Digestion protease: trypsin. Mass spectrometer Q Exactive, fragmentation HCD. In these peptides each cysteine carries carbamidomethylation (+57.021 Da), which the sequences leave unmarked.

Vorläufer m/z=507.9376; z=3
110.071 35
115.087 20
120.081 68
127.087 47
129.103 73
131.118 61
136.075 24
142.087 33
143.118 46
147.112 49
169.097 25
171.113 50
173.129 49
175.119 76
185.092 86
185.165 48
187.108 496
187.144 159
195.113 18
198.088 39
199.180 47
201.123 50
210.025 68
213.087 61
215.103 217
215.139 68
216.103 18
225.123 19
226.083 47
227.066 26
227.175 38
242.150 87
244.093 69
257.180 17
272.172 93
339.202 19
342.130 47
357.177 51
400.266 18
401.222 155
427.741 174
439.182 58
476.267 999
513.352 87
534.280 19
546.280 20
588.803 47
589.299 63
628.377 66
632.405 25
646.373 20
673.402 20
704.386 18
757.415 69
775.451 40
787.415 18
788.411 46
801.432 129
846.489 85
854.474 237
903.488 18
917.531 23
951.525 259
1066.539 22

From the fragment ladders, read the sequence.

The precursor ion at m/z 507.9376 carries charge 3+, so its neutral mass is 1520.791 Da.

y ladder, starting at 19.018 for water plus a proton, read from the C-terminus:
y1 175.119: +156.101 = R
y2 272.172: +97.053 = P
y3 400.266: +128.094 = K
y4 513.352: +113.086 = L/I
y5 628.377: +115.025 = D
y6 757.415: +129.038 = E
y7 854.474: +97.059 = P
y8 951.525: +97.051 = P
Interval from the last y ion to the full peptide (MH+): 570.27 = residues left unassigned

These steps get as far as (570.27 Da)PPEDLKPR, leaving the gaps open. L stands for leucine or isoleucine, which have the same mass.

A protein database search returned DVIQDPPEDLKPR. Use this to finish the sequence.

570.27: DVIQD, 570.265 by calculation
Whole peptide: calculated 1520.783 Da, measured 1520.791.

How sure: 99%
Fragment annotation:
476.267 y8²⁺
187.108 a2
951.525 y8
854.474 y7
215.103 b2
427.741 y7²⁺
272.172 y2
513.352 y4
242.150 int. IQ
185.092 int. DP-CO
175.119 y1
244.093 int. QD
757.415 y6
628.377 y5
589.299 y10-NH3²⁺
213.087 int. DP
439.182 int. DPPE
357.177 int. IQD
588.803 y10-H2O²⁺
342.130 int. PED
195.113 int. PP
400.266 y3
257.180 y4²⁺